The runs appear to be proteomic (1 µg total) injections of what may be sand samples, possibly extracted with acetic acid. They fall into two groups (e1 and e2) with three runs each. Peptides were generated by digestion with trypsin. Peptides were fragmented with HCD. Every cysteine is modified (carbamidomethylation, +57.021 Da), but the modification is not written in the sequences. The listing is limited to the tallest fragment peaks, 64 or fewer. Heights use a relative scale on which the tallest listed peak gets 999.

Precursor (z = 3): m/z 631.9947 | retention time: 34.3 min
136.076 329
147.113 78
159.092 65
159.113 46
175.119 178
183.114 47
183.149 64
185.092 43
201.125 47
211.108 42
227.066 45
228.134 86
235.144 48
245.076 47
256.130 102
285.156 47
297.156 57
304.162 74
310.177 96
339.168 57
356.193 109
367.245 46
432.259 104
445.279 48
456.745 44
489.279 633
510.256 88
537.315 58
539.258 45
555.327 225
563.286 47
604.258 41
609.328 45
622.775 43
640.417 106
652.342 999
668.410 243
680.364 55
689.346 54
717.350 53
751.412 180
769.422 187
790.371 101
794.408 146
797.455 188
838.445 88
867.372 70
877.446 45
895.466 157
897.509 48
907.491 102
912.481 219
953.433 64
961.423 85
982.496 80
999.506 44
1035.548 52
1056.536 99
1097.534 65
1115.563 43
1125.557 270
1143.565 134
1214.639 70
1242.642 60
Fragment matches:
| m/z | ion |
|---|---|
| 175.119 | y1 +R |
| 432.259 | y4 +GSI |
| 489.279 | y5 +G |
| 652.342 | y6 +Y |
| 751.412 | y7 +V |
| 838.445 | y8 +S |
| 895.466 | y9 +G |
| 982.496 | y10 +S |
| 1097.534 | y11 +D |
| 367.245 | b3 +RPI |
| 555.327 | b5 +ST |
| 668.410 | b6 +I |
| 797.455 | b7 +E |
| 912.481 | b8 +D |
| 456.745 | b8^2 |
| 999.506 | b9 +S |
| 1056.536 | b10 +G |
| 1143.565 | b11 +S |
| 1242.642 | b12 +V |
| 537.315 | b5-18 |
| 1125.557 | b11-18 |
| 563.286 | b11-18^2 |
| 640.417 | a6 |
| 1214.639 | a12 |
| 183.114 | internal-IS-18 |
| 201.125 | internal-IS |
| 227.066 | internal-ED-18 |
| 245.076 | internal-ED |
| 136.076 | imm Y |
Proposed sequence: RPISTIEDSGSVYGGSIR
Est. probability: 0.99
Mods: none
Elemental formula: C80H132N24O29
Calculated mass: 1892.9592 Da
Share of listed intensity explained: 67%
Backbone bonds with an ion: 12 of 17
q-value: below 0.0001
Neutral mass: 1892.962 Da
Residues the ladder does not order: R1-I3, S4-T5, G15-I17